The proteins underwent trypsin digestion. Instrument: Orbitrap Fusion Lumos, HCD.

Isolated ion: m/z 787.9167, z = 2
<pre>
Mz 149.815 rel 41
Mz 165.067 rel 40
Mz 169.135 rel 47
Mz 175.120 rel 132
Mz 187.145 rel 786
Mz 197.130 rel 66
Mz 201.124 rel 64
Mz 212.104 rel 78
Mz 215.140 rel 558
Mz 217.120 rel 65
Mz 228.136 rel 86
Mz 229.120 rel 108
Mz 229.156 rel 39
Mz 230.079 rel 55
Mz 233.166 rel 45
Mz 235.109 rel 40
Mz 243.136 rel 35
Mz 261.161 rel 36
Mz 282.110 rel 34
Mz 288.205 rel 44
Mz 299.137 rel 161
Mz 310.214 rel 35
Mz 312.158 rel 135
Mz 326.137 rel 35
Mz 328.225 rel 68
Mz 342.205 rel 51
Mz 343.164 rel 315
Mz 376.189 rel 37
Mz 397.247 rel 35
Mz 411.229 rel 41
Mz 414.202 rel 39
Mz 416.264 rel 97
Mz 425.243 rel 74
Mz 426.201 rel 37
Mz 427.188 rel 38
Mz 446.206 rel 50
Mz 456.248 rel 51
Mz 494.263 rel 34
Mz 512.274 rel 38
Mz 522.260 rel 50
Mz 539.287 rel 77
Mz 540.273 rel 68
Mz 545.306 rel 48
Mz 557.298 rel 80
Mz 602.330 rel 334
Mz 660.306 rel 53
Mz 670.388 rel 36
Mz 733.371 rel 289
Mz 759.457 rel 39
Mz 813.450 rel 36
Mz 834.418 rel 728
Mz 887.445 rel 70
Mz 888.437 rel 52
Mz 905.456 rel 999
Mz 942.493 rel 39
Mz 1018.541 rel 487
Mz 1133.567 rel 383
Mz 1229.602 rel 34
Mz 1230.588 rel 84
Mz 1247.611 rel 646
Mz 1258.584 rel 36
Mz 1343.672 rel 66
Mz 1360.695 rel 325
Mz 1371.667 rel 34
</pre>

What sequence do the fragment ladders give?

With a charge of 2+, the precursor at m/z 787.9167 amounts to 1573.819 Da as a neutral molecule.

Reading from the C-terminal end, the y series starts at water plus a proton (19.018):
y1 175.120: +156.102 = R
y2 288.205: +113.085 = L/I
y3 416.264: +128.059 = Q
y4 545.306: +129.042 = E
y5 602.330: +57.024 = G
y6 733.371: +131.041 = M
y7 834.418: +101.047 = T
y8 905.456: +71.038 = A
y9 1018.541: +113.085 = L/I
y10 1133.567: +115.026 = D
y11 1247.611: +114.044 = N
y12 1360.695: +113.084 = L/I
Remainder from the last y ion to MH+: 214.13 = possibly L/I + T

Starting from a proton (1.007), the b series reads from the N-terminus:
b2 215.140: +214.133 = possibly L/I + T
b3 328.225: +113.085 = L/I
b5 557.298: +229.073 = possibly D + N

Reading, N- to C-terminus: [gap 214.133]LNDLATMGEQLR (unresolved stretches are given as masses). Each L may be isoleucine.

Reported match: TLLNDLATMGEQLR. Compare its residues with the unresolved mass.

The gap of 214.133 is TL, calculated 214.132.
The peptide's calculated mass is 1573.813 Da.

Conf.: 0.99
Annotation: 175.12 -> y1; 288.21 -> y2; 416.26 -> y3; 545.31 -> y4; 602.33 -> y5; 733.37 -> y6; 834.42 -> y7; 905.46 -> y8; 1018.54 -> y9; 1133.57 -> y10; 1247.61 -> y11; 1360.70 -> y12; 215.14 -> b2; 328.23 -> b3; 557.30 -> b5; 887.45 -> y8-H2O; 888.44 -> y8-NH3; 1229.60 -> y11-H2O; 1230.59 -> y11-NH3; 1343.67 -> y12-NH3; 197.13 -> b2-H2O; 310.21 -> b3-H2O; 425.24 -> b4-NH3; 539.29 -> b5-H2O; 540.27 -> b5-NH3; 187.15 -> a2; 201.12 -> DL-CO internal; 228.14 -> LN internal; 229.12 -> DL internal; 230.08 -> ND internal; 343.16 -> LND internal; 414.20 -> NDLA internal; 456.25 -> LLND internal